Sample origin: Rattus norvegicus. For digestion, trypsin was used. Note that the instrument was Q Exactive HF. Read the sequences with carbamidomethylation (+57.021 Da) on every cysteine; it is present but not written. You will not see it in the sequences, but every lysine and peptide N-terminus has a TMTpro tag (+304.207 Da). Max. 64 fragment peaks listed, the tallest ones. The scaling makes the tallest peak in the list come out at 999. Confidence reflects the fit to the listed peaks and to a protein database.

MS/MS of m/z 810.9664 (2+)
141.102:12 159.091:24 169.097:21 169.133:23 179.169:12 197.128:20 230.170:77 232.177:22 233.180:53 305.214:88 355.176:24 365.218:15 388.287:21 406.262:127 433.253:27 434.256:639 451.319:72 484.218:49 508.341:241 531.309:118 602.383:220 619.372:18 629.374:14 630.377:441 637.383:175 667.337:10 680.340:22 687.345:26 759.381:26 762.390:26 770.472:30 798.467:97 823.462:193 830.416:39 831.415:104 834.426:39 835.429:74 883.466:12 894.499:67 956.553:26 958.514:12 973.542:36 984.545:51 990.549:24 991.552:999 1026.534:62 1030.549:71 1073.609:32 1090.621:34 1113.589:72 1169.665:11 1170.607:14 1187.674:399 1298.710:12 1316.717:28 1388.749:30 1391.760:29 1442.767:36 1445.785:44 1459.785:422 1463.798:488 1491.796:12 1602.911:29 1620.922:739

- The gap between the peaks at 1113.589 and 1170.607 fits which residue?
  The step is 57.018; glycine (G) has residue mass 57.021 and matches it.

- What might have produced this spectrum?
  1. EPVPAWEGK: 99%

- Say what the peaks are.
  - y6, 991.552
- parent, 1620.922
- b1, 434.256
- b3, 630.377
- y8, 1187.674
- y2, 508.341
- a3, 602.383
- y4, 823.462
- y3, 637.383
- a1, 406.262
- b2, 531.309
- b5, 798.467
- tag ion, 305.214
- b7, 1113.589
- y1, 451.319
- y5, 894.499
- b6, 984.545
- int. PAWE, 484.218
- y6-H2O, 973.542
- y7, 1090.621
- a5, 770.472
- a6, 956.553
- int. PAW, 355.176
- imm(W), 159.091
- int. PV-CO, 169.133
- int. PVPAWE, 680.340
- int. PA, 169.097
- int. PV, 197.128
- y3-H2O, 619.372
- int. PVPA, 365.218
- b8, 1170.607
- int. PA-CO, 141.102
- y8-H2O, 1169.665